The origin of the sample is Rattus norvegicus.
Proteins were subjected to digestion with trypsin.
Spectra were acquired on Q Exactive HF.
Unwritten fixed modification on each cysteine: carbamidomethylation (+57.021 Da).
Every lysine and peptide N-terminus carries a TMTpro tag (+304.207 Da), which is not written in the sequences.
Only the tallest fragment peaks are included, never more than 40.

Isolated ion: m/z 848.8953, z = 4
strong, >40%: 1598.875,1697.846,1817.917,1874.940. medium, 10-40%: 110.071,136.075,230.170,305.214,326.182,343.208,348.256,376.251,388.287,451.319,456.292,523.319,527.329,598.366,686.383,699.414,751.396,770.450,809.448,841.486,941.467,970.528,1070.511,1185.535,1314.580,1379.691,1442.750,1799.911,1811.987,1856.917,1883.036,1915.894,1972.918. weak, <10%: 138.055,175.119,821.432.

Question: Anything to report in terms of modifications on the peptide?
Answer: Yes, namely phosphorylation on S5 and phosphorylation on S15.

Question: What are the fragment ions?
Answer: immonium Y (136.08), y1 (175.12), intact tag (305.21), y3-NH3 (326.18), y3 (343.21), a1 (348.26), b1 (376.25), y4 (456.29), b2 (523.32), y5 (527.33), y6 (598.37), b3 (686.38), y7 (699.41), y8 (770.45), y9 (841.49), b6-H3PO4 (941.47), y10 (970.53), b7-H3PO4 (1070.51), b8-H3PO4 (1185.54), b9-H3PO4 (1314.58), y15-H3PO4 (1379.69), y16-H3PO4 (1811.99), b11-H3PO4 (1817.92), b12-H3PO4 (1874.94), y17-H3PO4 (1883.04), b11 (1915.89), b12 (1972.92)

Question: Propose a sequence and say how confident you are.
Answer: AFYGS(+79.97)EEDEAKGPGS(+79.97)EEAATAALPAR
ID confidence: secure
Alternative assignments: none

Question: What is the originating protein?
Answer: AP-3 complex subunit beta (Ap3b2, A0ABK0LE23), residues 311 to 336 (other genes whose proteins hold it: 1).

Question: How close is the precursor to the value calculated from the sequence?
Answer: We calculate m/z 848.8950, so the error is +0.4 ppm.

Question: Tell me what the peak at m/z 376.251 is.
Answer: That's b1 at m/z 376.251, in other words the first residue (A), charge 1+.

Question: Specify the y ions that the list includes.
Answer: y1, y3, y4, y5, y6, y7, y8, y9 and y10.